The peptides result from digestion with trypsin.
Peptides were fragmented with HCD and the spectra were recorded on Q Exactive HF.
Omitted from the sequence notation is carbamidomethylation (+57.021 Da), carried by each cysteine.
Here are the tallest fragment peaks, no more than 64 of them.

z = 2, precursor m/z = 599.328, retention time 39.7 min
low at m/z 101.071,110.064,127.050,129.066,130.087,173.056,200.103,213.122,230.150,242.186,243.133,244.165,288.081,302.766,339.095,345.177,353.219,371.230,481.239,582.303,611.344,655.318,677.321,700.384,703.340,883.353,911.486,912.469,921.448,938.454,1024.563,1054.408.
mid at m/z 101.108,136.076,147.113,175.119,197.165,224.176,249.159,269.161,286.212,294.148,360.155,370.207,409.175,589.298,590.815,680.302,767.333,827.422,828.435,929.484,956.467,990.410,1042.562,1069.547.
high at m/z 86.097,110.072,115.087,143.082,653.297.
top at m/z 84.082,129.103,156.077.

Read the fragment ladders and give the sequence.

At charge 2+, a precursor m/z of 599.328 gives a neutral mass of 1196.641 Da.

We read the y series from the C-terminus, starting from water plus a proton (19.018):
y1 156.077: +137.059 = H
y2 269.161: +113.084 = L/I
y3 370.207: +101.046 = T
y5 611.344: +241.137 = possibly L/I + Q (order not shown)
y7 827.422: +216.078 = possibly D + T, or E + S (order not shown)
y8 956.467: +129.045 = E
y9 1069.547: +113.080 = L/I
Gap between the last y ion and the whole peptide (MH+): 128.10 = K

Series: b; read from: N-terminus; start: a proton (1.007):
b2 242.186: +241.179 = possibly K + L/I (order not shown)
b3 371.230: +129.044 = E
b ion 700.384: +329.154 = residues not identified by this step
b ion 828.435: +128.051 = Q
b ion 929.484: +101.049 = T
b ion 1042.562: +113.078 = L/I
The last b ion falls 137.08 short of MH+ minus water, which corresponds to H

Joining the ladders at b 700.384 and y 611.344: 113.07 = L/I

Combined: KLE<gap 216.078>LQTLH. These steps give only the mass of each gap. Read L as L or I.

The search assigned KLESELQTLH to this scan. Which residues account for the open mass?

The gap of 216.078 is SE, calculated 216.075.
Peptide mass: 1196.640 Da (calculated).

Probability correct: 0.99
Fragment ions:
m/z 156.077: y1+
m/z 84.082: imm K-NH3
m/z 110.072: imm H
m/z 86.097: imm L/I
m/z 956.467: y8+
m/z 269.161: y2+
m/z 370.207: y3+
m/z 1069.547: y9+
m/z 828.435: b7+
m/z 929.484: b8+
m/z 827.422: y7+
m/z 101.108: a1+
m/z 590.815: prec-NH3++
m/z 1042.562: b9+
m/z 224.176: b2-H2O+
m/z 243.133: internal LE
m/z 611.344: y5+
m/z 1024.563: b9-H2O+
m/z 101.071: imm Q
m/z 242.186: b2+
m/z 481.239: y4-NH3+
m/z 700.384: b6+
m/z 938.454: y8-H2O+
m/z 911.486: b8-H2O+
m/z 353.219: b3-H2O+
m/z 912.469: b8-NH3+
m/z 371.230: b3+